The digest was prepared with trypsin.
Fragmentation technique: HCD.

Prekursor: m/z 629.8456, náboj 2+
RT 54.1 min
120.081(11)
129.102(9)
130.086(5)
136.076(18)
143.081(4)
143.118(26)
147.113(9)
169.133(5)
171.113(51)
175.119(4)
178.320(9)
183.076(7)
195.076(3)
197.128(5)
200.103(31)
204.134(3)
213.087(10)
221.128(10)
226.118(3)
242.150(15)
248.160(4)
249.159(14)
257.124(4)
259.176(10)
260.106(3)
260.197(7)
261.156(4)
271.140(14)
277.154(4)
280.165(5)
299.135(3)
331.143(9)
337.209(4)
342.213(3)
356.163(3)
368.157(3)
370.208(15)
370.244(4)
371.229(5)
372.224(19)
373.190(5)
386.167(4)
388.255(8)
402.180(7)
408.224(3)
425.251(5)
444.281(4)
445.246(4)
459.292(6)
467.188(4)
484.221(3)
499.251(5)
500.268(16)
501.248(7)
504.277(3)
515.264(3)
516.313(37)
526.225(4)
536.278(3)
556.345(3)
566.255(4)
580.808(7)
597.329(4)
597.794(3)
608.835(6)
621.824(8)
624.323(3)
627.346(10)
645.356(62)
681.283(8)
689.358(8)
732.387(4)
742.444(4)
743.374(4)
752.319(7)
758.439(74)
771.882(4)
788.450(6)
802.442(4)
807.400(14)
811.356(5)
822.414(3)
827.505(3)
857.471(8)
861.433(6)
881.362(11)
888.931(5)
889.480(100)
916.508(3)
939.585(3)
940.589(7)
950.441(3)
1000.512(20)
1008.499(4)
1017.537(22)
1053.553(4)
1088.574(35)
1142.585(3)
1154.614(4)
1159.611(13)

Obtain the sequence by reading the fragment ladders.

The precursor at m/z 629.8456, charge 2+, has a neutral mass of 1257.677 Da.

y series, read from the C-terminus, beginning at water plus a proton (19.018):
y1 147.113: +128.095 = K
y2 260.197: +113.084 = L/I
y3 388.255: +128.058 = Q
y4 459.292: +71.037 = A
y5 516.313: +57.021 = G
y6 645.356: +129.043 = E
y7 758.439: +113.083 = L/I
y8 889.480: +131.041 = M
y9 1017.537: +128.057 = Q
y10 1088.574: +71.037 = A
y11 1159.611: +71.037 = A
How far from the last y ion to MH+? 99.07 = V

The b series goes from the N-terminus, and its starting value is a proton (1.007):
b2 171.113: +170.106 = possibly A + V, or G + L/I
b3 242.150: +71.037 = A
b4 370.208: +128.058 = Q
b5 501.248: +131.040 = M
b7 743.374: +242.126 = possibly E + L/I, or K + N

The matching peptide is VAAQMIEGAQLK; 1257.675 Da is its calculated mass. The masses do not tell L from I, so that choice is not read from the ladders.

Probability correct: 0.99
Assigned peaks: y1-H2O (129.102), y1-NH3 (130.086), internal-AA (143.081), a2 (143.118), y1 (147.113), b2 (171.113), internal-AQ (200.103), b3 (242.150), internal-GAQ (257.124), internal-QM (260.106), y2 (260.197), internal-AAQ (271.140), internal-AQM (331.143), a4 (342.213), b4 (370.208), y3-H2O (370.244), y3-NH3 (371.229), internal-QMI (373.190), internal-EGAQ (386.167), y3 (388.255), internal-AAQM (402.180), y8++ (445.246), y4 (459.292), b5-NH3 (484.221), y9-H2O++ (500.268), b5 (501.248), y5 (516.313), y10-NH3++ (536.278), y6-H2O (627.346), y6 (645.356), b7 (743.374), y7 (758.439), y8 (889.480), y9-NH3 (1000.512), y9 (1017.537), y10 (1088.574), y11-NH3 (1142.585), y11 (1159.611)
Looks chimeric with: HDDVVDAEFEEVKDNK/3 at m/z 630.29, with y2 (261.156), b4 (467.188), y4 (504.277), b5 (566.255), b6 (681.283), y6 (732.387), b7 (752.319), y7 (861.433), b8 (881.362), y8 (1008.499)